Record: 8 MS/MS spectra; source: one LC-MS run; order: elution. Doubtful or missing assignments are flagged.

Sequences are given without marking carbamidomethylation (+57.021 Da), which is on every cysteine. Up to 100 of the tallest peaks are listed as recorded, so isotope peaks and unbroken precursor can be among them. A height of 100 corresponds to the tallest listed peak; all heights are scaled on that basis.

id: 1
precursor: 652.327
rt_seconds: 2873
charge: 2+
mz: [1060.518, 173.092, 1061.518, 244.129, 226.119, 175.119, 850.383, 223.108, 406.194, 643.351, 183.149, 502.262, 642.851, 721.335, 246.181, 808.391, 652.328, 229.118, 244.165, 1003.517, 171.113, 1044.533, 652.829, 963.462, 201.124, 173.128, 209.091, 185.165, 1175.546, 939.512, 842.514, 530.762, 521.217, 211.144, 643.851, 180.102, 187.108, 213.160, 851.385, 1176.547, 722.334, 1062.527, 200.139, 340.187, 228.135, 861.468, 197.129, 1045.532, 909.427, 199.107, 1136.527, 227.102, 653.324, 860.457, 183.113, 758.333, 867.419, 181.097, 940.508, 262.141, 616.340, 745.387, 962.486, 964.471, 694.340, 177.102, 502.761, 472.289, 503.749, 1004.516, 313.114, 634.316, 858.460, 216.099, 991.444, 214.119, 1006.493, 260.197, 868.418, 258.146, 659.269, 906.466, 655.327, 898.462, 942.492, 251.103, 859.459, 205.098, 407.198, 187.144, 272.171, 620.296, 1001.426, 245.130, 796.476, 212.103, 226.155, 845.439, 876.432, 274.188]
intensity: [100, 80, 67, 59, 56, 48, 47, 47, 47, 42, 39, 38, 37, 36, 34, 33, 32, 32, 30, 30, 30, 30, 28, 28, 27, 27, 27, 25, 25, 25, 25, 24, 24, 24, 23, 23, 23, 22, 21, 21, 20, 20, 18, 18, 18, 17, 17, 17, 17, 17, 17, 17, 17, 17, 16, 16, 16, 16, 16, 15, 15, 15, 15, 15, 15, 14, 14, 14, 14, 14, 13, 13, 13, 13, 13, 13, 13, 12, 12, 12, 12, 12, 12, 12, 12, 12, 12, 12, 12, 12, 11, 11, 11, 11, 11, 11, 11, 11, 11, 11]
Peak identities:
262.141,y2
406.194,y4
521.217,y5
634.316,y6
721.335,y7
850.383,y8
963.462,y9
1060.518,y10
530.762,y10^2
1175.546,y11
244.129,b2
898.462,b8
226.119,b2-H2O
227.102,b2-NH3
652.328,precursor^2
340.187,PLE internal
655.327,PLESID internal
245.130,b2 iso1
407.198,y4 iso1
652.829,precursor^2 iso1
722.334,y7 iso1
851.385,y8 iso1
964.471,y9 iso1
1061.518,y10 iso1
1062.527,y10 iso2
1176.547,y11 iso1
Best candidate: KDPLESIDSGDK
Reliability: 99%
Next best: none

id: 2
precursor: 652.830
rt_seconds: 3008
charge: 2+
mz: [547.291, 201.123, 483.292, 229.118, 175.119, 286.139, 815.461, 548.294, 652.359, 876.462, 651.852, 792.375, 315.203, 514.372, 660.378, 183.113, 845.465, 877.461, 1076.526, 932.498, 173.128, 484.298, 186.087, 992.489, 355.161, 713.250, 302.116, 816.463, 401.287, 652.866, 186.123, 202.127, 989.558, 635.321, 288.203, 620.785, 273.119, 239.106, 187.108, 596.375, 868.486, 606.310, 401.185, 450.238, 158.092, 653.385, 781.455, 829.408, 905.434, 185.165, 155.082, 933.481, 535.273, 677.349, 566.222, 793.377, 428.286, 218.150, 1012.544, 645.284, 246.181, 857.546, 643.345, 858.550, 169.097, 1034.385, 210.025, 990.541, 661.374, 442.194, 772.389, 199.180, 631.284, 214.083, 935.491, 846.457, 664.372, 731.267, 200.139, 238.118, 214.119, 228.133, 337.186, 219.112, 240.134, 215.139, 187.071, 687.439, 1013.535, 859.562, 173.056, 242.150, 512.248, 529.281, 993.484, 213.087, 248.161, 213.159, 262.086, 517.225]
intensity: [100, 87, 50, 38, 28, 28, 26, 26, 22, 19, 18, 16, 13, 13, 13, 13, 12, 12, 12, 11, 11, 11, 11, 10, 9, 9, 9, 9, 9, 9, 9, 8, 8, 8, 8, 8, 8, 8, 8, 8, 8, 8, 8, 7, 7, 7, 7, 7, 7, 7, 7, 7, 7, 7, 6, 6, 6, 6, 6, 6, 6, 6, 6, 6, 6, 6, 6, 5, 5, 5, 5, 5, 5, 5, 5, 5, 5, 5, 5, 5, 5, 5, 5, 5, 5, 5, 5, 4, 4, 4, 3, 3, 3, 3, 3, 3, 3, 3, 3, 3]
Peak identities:
246.181,y2
450.238,y4
547.291,y5
660.378,y6
229.118,b2
286.139,b3
517.225,b6
645.284,b7
483.292,y5-CH4SO
596.375,y6-CH4SO
643.345,y6-NH3
781.455,y8-CH4SO
868.486,y9-CH4SO
1012.544,y11-CH4SO
355.161,b4-H2O
442.194,b5-H2O
201.123,a2
273.119,SGQ internal
302.116,PGM(ox) internal
401.185,PGM(ox)V internal
202.127,a2 iso1
484.298,y5-CH4SO iso1
548.294,y5 iso1
Best candidate: DLGSSGQIPGM(ox)VK
Reliability: 99%
Next best: none

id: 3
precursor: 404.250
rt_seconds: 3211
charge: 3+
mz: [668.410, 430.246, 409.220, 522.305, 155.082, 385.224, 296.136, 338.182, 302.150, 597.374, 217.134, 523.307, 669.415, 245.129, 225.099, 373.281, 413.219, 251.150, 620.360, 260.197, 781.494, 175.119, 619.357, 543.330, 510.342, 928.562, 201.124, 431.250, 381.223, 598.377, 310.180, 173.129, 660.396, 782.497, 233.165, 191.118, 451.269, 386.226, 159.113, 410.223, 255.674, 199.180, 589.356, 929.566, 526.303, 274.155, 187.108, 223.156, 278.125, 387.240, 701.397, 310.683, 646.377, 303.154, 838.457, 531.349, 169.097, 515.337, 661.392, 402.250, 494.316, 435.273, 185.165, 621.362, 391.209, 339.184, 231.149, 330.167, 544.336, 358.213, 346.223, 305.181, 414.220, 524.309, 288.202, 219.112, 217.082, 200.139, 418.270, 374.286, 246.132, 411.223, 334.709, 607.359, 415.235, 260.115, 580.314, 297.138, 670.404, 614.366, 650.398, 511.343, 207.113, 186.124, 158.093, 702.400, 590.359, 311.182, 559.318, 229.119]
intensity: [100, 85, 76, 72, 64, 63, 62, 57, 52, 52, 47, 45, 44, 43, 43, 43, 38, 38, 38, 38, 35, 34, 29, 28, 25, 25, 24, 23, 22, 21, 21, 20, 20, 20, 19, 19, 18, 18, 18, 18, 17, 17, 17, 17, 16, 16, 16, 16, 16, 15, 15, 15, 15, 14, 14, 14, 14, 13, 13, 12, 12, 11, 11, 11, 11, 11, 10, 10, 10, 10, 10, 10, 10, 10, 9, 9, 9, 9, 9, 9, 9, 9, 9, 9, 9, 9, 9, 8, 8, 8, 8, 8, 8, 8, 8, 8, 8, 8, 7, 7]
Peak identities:
260.197,y2
373.281,y3
510.342,y4
255.674,y4^2
597.374,y5
614.366,b5
701.397,b6
838.457,b7
374.286,y3 iso1
511.343,y4 iso1
598.377,y5 iso1
702.400,b6 iso1
Best candidate: EKSRLSHLIK
Reliability: 90%
Next best: none

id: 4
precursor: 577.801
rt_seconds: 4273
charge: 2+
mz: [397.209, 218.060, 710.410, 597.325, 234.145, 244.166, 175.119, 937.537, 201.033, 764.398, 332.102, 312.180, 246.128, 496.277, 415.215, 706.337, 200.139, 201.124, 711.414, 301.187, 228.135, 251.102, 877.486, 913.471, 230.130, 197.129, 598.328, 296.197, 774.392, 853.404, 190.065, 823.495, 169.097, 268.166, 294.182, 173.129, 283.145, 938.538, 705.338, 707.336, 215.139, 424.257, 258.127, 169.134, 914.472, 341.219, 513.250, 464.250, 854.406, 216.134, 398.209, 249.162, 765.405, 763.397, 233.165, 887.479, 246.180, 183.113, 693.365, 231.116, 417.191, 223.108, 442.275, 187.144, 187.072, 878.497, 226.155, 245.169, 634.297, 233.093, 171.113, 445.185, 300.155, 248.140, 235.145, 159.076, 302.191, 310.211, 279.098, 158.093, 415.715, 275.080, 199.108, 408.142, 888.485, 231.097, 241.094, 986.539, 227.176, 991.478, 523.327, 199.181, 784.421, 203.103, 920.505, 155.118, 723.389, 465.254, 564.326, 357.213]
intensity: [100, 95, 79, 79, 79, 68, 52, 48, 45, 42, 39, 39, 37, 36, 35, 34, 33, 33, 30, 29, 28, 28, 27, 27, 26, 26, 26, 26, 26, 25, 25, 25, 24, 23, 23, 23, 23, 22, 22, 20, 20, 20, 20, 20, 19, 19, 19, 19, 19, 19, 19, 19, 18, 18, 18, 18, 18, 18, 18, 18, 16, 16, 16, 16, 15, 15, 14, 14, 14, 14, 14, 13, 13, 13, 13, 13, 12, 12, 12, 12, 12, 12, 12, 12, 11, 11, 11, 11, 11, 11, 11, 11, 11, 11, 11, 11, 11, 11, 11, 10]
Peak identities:
234.145,y2
397.209,y3
496.277,y4
597.325,y5
710.410,y6
823.495,y7
937.537,y8
218.060,b2
332.102,b3
445.185,b4
216.134,y2-H2O
920.505,y8-NH3
190.065,a2
417.191,a4
341.219,NLL internal
398.209,y3 iso1
598.328,y5 iso1
711.414,y6 iso1
938.538,y8 iso1
Best candidate: GCNLLTVYSK
Reliability: 99%
Next best: none

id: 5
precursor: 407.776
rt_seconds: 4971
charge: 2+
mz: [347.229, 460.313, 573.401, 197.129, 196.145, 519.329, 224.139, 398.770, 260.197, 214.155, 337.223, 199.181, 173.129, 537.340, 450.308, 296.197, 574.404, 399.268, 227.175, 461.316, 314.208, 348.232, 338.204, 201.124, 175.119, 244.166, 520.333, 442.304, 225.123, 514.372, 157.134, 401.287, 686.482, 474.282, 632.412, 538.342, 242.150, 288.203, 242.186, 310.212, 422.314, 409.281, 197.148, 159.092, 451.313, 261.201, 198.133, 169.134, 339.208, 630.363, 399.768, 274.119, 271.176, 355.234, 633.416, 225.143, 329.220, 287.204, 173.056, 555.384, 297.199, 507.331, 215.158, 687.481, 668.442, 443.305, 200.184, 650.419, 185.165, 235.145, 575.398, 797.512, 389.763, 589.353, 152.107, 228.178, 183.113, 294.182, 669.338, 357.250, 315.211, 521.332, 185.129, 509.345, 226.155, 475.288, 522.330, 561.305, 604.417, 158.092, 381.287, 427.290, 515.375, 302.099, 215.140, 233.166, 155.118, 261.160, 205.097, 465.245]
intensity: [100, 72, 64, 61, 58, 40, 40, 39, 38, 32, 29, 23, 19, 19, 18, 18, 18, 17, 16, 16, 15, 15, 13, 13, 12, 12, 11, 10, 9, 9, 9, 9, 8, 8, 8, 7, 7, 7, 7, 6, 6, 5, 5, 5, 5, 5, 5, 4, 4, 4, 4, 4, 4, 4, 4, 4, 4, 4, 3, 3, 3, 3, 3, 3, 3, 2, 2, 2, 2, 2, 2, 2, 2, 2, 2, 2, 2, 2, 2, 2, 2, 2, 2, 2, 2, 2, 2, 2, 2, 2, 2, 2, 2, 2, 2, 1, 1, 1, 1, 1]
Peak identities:
260.197,y2
347.229,y3
460.313,y4
573.401,y5
287.204,y5^2
686.482,y6
242.150,b2
355.234,b3
242.186,y2-H2O
329.220,y3-H2O
442.304,y4-H2O
555.384,y5-H2O
224.139,b2-H2O
225.123,b2-NH3
337.223,b3-H2O
338.204,b3-NH3
450.308,b4-H2O
537.340,b5-H2O
650.419,b6-H2O
214.155,a2
398.770,precursor-H2O^2
173.129,LS-CO internal
183.113,LS-H2O internal
199.181,LL-CO internal
201.124,LS internal
227.175,LL internal
296.197,LLS-H2O internal
314.208,LLS internal
427.290,LLLS internal
200.184,LL-CO internal iso1
215.158,a2 iso1
225.143,b2-H2O iso1
228.178,LL internal iso1
261.201,y2 iso1
297.199,LLS-H2O internal iso1
315.211,LLS internal iso1
339.208,b3-NH3 iso1
348.232,y3 iso1
399.268,precursor-H2O^2 iso1
399.768,precursor-H2O^2 iso2
443.305,y4-H2O iso1
451.313,b4-H2O iso1
461.316,y4 iso1
538.342,b5-H2O iso1
574.404,y5 iso1
687.481,y6 iso1
Best candidate: QLLLSLK
Reliability: 50%
Next best: QILLSLK 50%
The I/L forms fit the peaks equally well.

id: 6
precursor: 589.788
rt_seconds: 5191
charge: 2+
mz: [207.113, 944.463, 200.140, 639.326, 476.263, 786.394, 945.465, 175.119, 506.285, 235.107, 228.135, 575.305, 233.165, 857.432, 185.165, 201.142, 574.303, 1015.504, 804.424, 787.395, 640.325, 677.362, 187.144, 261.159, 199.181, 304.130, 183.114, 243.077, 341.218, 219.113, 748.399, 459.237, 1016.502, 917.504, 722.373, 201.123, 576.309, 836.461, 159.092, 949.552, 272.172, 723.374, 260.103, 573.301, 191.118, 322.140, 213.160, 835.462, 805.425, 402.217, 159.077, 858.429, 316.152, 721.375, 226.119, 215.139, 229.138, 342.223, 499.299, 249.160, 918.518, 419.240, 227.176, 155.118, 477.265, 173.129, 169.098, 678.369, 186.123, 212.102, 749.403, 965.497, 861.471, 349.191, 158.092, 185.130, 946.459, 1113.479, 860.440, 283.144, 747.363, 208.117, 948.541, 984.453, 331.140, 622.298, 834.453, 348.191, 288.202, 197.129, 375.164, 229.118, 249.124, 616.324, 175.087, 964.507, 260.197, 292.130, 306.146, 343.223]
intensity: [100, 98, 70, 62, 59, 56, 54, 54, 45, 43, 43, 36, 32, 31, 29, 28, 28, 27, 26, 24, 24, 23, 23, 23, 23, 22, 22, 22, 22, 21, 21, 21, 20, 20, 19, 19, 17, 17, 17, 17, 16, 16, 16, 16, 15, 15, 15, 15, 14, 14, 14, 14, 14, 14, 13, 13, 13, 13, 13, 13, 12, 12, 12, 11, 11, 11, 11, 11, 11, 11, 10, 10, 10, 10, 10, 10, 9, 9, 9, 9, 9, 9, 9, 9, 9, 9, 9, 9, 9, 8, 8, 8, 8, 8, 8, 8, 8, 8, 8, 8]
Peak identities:
175.119,y1
419.240,y3
476.263,y4
639.326,y5
786.394,y6
857.432,y7
944.463,y8
1015.504,y9
235.107,b2
322.140,b3
158.092,y1-NH3
402.217,y3-NH3
459.237,y4-NH3
622.298,y5-NH3
304.130,b3-H2O
375.164,b4-H2O
207.113,a2
306.146,SAF internal
208.117,a2 iso1
477.265,y4 iso1
640.325,y5 iso1
787.395,y6 iso1
858.429,y7 iso1
945.465,y8 iso1
1016.502,y9 iso1
Best candidate: YASAFYGPFR
Reliability: 99%
Next best: none

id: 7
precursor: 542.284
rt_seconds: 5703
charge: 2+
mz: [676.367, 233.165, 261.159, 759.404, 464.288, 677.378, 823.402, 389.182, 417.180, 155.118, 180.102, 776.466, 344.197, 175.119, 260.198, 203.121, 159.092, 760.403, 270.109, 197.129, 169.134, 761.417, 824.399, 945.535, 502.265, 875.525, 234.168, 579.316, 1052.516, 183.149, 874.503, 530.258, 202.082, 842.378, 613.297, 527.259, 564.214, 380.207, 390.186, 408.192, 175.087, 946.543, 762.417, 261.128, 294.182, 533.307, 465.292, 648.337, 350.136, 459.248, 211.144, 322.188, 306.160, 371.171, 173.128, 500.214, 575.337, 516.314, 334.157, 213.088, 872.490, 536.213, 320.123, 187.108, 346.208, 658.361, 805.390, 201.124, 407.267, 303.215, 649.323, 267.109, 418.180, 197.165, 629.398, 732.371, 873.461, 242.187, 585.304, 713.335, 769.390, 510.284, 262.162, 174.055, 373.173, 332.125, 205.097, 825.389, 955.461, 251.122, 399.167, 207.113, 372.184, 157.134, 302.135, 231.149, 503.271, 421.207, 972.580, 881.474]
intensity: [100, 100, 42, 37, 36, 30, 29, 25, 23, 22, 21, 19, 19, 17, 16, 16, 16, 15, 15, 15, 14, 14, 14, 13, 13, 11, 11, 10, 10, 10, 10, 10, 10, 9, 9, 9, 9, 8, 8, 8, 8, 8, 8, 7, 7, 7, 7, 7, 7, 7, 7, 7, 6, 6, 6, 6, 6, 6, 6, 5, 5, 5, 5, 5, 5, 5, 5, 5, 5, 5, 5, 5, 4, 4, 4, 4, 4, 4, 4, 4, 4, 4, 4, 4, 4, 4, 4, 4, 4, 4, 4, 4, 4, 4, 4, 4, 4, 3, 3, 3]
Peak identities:
260.198,y2
407.267,y3
464.288,y4
579.316,y5
676.367,y6
823.402,y7
261.159,b2
408.192,b3
242.187,y2-H2O
658.361,y6-H2O
759.404,y7-CH4SO
805.390,y7-H2O
872.490,y8-CH4SO
344.197,b3-CH4SO
613.297,b6-CH4SO
233.165,a2
380.207,a3
510.284,precursor-CH4SO^2
270.109,PDG internal
320.123,DGF internal
417.180,PDGF internal
530.258,PDGFL internal
234.168,a2 iso1
262.162,b2 iso1
418.180,PDGF internal iso1
465.292,y4 iso1
760.403,y7-CH4SO iso1
824.399,y7 iso1
Best candidate: FLM(ox)PDGFLK
Reliability: 99%
Next best: none

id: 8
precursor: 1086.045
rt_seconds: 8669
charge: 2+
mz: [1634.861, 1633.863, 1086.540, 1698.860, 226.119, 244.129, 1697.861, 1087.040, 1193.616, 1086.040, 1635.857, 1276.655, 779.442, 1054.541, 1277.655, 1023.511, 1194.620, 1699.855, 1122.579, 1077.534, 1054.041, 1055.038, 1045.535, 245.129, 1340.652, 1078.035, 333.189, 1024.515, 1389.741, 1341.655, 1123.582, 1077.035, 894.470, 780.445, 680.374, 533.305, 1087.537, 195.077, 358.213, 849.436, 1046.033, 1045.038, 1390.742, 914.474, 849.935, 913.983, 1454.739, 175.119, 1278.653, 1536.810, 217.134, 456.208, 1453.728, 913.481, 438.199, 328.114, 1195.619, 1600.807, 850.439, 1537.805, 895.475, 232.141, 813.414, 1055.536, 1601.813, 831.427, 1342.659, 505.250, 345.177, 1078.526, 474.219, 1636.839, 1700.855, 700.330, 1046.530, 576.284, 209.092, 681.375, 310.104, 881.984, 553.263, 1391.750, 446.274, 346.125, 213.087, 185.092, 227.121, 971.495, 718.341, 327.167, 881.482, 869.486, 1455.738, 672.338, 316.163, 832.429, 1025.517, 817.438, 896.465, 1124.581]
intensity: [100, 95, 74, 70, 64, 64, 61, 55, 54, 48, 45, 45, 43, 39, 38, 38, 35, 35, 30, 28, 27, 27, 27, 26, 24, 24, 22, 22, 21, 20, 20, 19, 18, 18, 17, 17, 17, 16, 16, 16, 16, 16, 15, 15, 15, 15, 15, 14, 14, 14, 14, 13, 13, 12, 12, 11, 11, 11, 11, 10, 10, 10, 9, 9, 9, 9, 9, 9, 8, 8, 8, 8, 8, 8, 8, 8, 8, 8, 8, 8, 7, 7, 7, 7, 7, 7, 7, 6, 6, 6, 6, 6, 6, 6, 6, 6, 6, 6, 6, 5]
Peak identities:
175.119,y1
232.141,y2
333.189,y3
446.274,y4
533.305,y5
680.374,y6
779.442,y7
894.470,y8
1023.511,y9
1122.579,y10
1193.616,y11
1340.652,y12
1453.728,y13
1600.807,y14
1697.861,y15
849.436,y15^2
913.481,y16^2
346.125,b3
474.219,b4
718.341,b6
831.427,b7
316.163,y3-NH3
1276.655,y12-CH4SO
1389.741,y13-CH4SO
1536.810,y14-CH4SO
1633.863,y15-CH4SO
817.438,y15-CH4SO^2
881.482,y16-CH4SO^2
213.087,b2-H2O
328.114,b3-H2O
456.208,b4-H2O
553.263,b5-H2O
700.330,b6-H2O
813.414,b7-H2O
1054.041,precursor-CH4SO^2
1077.035,precursor-H2O^2
1077.534,precursor-NH3^2
1086.040,precursor^2
217.134,PF-CO internal
244.129,DK internal
245.129,PF internal
327.167,TDK-H2O internal
345.177,TDK internal
358.213,PFL internal
505.250,PFLM(ox) internal
576.284,PFLM(ox)A internal
681.375,y6 iso1
780.445,y7 iso1
832.429,b7 iso1
849.935,y15^2 iso1
850.439,y15^2 iso2
881.984,y16-CH4SO^2 iso1
895.475,y8 iso1
913.983,y16^2 iso1
1024.515,y9 iso1
1025.517,y9 iso2
1054.541,precursor-CH4SO^2 iso1
1055.038,precursor-CH4SO^2 iso2
1055.536,precursor-CH4SO^2 iso3
1078.035,precursor-NH3^2 iso1
1086.540,precursor^2 iso1
1087.040,precursor^2 iso2
1087.537,precursor^2 iso3
1123.582,y10 iso1
1124.581,y10 iso2
1194.620,y11 iso1
1195.619,y11 iso2
1277.655,y12-CH4SO iso1
1278.653,y12-CH4SO iso2
1341.655,y12 iso1
1342.659,y12 iso2
1390.742,y13-CH4SO iso1
1391.750,y13-CH4SO iso2
1454.739,y13 iso1
1455.738,y13 iso2
1537.805,y14-CH4SO iso1
1601.813,y14 iso1
1634.861,y15-CH4SO iso1
1635.857,y15-CH4SO iso2
1698.860,y15 iso1
1699.855,y15 iso2
1700.855,y15 iso3
Best candidate: ETDKPFLM(ox)AVEDVFSITGR
Reliability: 99%
Next best: none

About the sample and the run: Digest: trypsin. The mass spectrometer was Q Exactive.